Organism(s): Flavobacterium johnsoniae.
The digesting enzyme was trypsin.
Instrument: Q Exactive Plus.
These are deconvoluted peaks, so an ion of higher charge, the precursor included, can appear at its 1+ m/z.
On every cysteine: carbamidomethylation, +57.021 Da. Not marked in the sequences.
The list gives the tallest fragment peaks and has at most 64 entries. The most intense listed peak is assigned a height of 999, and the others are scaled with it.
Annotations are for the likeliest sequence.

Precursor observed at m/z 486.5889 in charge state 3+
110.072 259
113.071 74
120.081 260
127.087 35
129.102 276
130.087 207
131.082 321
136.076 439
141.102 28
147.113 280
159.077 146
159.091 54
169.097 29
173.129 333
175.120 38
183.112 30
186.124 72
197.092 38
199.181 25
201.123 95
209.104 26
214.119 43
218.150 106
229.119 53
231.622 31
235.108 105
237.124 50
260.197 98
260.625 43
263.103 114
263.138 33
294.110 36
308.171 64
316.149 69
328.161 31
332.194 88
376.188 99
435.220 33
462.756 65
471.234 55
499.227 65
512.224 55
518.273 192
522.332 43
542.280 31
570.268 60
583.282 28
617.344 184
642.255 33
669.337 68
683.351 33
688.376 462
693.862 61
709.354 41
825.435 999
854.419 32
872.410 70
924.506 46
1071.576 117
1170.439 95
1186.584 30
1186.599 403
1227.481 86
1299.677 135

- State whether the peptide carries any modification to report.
  No modifications to list.

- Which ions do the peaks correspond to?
  147.113: y_1 | 218.150: y_2 | 332.194: y_3 | 518.273: y_4 | 617.344: y_5 | 688.376: y_6 | 825.435: y_7 | 924.506: y_8 | 462.756: y_8^2+ | 1071.576: y_9 | 1186.599: y_10 | 1299.677: y_11 | 693.862: y_12^2+ | 159.077: b_2 | 129.102: y_1-H2O | 130.087: y_1-NH3 | 201.123: y_2-NH3 | 131.082: a_2 | 209.104: int(HA) | 229.119: int(ID) | 235.108: int(DF-CO) | 263.103: int(DF) | 308.171: int(VHA) | 316.149: int(SID) | 376.188: int(IDF) | 471.234: int(AVWN) | 499.227: int(DFVH) | 110.072: imm(H) | 120.081: imm(F) | 159.091: imm(W)

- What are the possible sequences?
  ASIDFVHAVWNAK (firm, 99%)

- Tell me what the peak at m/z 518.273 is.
  m/z 518.273 is y_4: the last 4 residues (WNAK), charge 1+.